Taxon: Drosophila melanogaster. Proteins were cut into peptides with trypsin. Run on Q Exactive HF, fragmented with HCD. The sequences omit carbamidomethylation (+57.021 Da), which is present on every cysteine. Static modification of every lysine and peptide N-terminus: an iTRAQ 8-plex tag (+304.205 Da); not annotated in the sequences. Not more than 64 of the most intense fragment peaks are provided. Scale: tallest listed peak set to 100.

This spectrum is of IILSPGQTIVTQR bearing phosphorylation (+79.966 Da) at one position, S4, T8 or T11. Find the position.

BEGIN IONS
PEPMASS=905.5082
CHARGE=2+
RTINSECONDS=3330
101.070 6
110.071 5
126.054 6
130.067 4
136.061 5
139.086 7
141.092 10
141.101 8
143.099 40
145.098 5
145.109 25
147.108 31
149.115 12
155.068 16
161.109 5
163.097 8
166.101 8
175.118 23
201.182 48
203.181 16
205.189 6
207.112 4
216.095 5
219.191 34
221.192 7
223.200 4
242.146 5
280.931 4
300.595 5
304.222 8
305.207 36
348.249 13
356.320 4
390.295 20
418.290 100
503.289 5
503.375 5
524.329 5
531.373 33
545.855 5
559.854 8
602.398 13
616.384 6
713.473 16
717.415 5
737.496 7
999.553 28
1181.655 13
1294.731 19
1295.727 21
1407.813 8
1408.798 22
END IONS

ion(s): y6 at 717.415 and y9 at 999.553 | fits: S4 | does not fit: T8. y4 at 503.289, y5 at 616.384 and y9 at 999.553 will fit S4 but will not fit T11. S4 is the site: IILS[Phospho]PGQTIVTQR.

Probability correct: 0.99
Ion assignments:
101.070: imm Q
175.118: y1
390.295: a1
418.290: b1
503.289: y4
503.375: a2
531.373: b2
616.384: y5
713.473: b4-H3PO4
717.415: y6
999.553: y9
1181.655: y11-H3PO4
1294.731: y12-H3PO4
1295.727: y12-H3PO4 iso1